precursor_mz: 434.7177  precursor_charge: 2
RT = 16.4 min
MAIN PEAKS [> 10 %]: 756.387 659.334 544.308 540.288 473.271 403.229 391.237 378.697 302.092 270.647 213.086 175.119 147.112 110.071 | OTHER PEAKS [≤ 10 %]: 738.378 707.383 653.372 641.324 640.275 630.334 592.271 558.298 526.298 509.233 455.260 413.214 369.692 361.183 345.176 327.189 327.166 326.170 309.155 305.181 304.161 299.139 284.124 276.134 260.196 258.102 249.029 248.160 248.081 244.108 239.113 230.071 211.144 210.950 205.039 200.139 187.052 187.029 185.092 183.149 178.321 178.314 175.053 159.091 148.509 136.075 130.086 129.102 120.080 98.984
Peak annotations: 175.119 y1 | 304.161 y2 | 403.229 y3 | 540.288 y4 | 270.647 y4++ | 653.372 y5 | 327.189 y5++ | 110.071 imm. H
Best candidate: (+43.01)-GDLHVER
Match confidence: 35%
Neutral mass: 867.421 Da

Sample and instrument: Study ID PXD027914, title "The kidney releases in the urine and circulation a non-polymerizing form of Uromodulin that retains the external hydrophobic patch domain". Conditions of this sample: organism: Homo sapiens; method: Orbitrap Fusion Lumos, trypsin digest, EThcD. Cleavage enzyme: trypsin. The peptide ions were fragmented by HCD.